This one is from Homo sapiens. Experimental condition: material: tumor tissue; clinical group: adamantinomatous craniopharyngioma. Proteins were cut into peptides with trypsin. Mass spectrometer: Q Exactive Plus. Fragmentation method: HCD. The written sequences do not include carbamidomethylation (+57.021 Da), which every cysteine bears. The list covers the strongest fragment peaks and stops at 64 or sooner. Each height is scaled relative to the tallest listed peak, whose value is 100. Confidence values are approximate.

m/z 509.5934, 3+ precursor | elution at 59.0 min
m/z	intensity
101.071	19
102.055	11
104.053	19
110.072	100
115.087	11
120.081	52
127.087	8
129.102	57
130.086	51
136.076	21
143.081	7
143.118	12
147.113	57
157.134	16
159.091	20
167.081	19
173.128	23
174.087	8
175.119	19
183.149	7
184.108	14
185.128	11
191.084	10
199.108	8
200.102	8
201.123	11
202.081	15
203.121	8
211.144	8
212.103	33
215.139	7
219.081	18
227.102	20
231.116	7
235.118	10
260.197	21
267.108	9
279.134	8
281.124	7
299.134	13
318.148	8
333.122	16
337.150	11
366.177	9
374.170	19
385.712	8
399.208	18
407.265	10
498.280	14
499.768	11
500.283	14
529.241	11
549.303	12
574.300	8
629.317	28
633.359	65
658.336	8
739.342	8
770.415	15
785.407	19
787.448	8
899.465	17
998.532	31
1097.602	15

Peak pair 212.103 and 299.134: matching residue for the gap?
Between the peaks lies a gap of 87.031, matching serine (S), for which the residue mass is 87.032.

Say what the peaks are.
147.113 y1 +K
260.197 y2 +L
407.265 y3 +F
633.359 y5 +PE
770.415 y6 +H
385.712 y6++
899.465 y7 +E
998.532 y8 +V
499.768 y8++
1097.602 y9 +V
549.303 y9++
658.336 y11++ +SM
212.103 b2 +PN
299.134 b3 +S
529.241 b5 +MV
129.102 y1-H2O
130.086 y1-NH3
281.124 b3-H2O
739.342 b7-H2O
184.108 a2
174.087 NS-CO internal
191.084 SM-CO internal
199.108 PE-CO internal
202.081 NS internal
203.121 MV-CO internal
219.081 SM internal
227.102 PE internal
231.116 MV internal
235.118 HP internal
267.108 EH internal
318.148 SMV internal
333.122 NSM internal
366.177 VEH internal
374.170 PEF internal
102.055 imm. E
104.053 imm. M
110.072 imm. H
120.081 imm. F

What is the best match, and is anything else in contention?
PNSMVVEHPEFLK (prob. 0.99)

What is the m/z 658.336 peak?
That's y11++ at m/z 658.336, in other words the last 11 residues (SMVVEHPEFLK), charge 2+.

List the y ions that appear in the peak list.
y1, y2, y3, y5, y6, y7, y8, y9 and y11.

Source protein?
Gelsolin (GSN, P06396), residues 49 to 61.

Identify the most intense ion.
Ion: imm. H. m/z: 110.072. Corresponds to the immonium ion of histidine.